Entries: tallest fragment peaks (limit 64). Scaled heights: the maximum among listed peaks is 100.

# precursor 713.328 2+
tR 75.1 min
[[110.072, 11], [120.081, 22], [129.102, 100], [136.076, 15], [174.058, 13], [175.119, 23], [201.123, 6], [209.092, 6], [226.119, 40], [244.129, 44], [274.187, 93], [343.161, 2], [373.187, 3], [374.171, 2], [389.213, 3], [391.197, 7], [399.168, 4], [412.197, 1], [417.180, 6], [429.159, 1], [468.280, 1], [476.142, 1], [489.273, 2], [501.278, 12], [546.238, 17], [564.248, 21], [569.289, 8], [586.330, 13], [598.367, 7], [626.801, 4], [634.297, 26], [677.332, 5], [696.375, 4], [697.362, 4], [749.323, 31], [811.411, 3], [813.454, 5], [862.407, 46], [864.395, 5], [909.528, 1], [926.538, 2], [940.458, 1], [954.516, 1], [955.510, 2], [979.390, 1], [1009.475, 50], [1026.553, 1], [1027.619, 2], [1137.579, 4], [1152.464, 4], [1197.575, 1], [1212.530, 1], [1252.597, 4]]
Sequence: [Acetyl]-MDKFIDNMDVR
Conf.: confident
PTMs: acetylation on the N-terminus
Elemental formula: C60H96N16O20S2
Matched peaks: y(1) (175.119); y(2) (274.187); y(3) (389.213); y(5) (634.297); y(6) (749.323); y(7) (862.407); y(8) (1009.475); y(9) (1137.579); y(9)(2+) (569.289); y(10) (1252.597); y(10)(2+) (626.801); b(1) (174.058); b(3) (417.180); b(4) (564.248); b(5) (677.332); b(9) (1152.464); b(3)-18 (399.168); b(4)-18 (546.238); internal DK (244.129); internal IDN (343.161); internal DKF (391.197); internal DNMD (476.142); F immonium (120.081)

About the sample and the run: Species sampled: Mus musculus. Recorded for this sample: material: nuclear extract; extract: GFP-trap immunoprecipitate. Proteins were digested with trypsin. Fragment spectra were generated by HCD and measured on Q Exactive HF-X.